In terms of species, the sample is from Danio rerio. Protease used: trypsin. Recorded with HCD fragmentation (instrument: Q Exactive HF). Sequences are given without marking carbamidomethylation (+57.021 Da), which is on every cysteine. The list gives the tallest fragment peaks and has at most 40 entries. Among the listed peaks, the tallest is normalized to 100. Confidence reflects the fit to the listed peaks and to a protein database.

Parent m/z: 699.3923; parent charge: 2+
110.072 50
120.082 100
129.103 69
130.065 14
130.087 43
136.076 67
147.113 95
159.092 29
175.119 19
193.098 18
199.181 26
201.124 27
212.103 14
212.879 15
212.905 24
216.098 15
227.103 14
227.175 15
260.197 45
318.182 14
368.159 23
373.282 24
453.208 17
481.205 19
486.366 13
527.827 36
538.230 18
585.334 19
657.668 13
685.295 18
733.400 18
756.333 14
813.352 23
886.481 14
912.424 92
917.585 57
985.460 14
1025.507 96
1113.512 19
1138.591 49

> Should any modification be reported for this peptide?
No, there is none to report.

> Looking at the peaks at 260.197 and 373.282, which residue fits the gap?
The difference is 113.085, which corresponds to leucine or isoleucine (L/I), residue mass 113.084.

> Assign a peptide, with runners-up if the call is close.
1. DLDHGFAGVILIK: 0.99

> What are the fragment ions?
immonium H at 110.07, immonium F at 120.08, y1-H2O at 129.10, y1-NH3 at 130.09, y1 at 147.11, IL-CO internal at 199.18, a2 at 201.12, IL internal at 227.18, y2 at 260.20, y3 at 373.28, a4 at 453.21, b4 at 481.21, y4 at 486.37, y10 2+ at 527.83, b5 at 538.23, y11 2+ at 585.33, b6 at 685.30, b7 at 756.33, b8 at 813.35, b9 at 912.42, y9 at 917.59, b10 at 1025.51, b11 at 1138.59

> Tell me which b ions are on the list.
b4, b5, b6, b7, b8, b9, b10 and b11.

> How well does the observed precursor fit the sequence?
Calc. m/z 699.3930, error -1.0 ppm.

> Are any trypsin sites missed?
It has none.

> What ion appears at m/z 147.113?
That's y1 at m/z 147.113, in other words the last residue (K), charge 1+.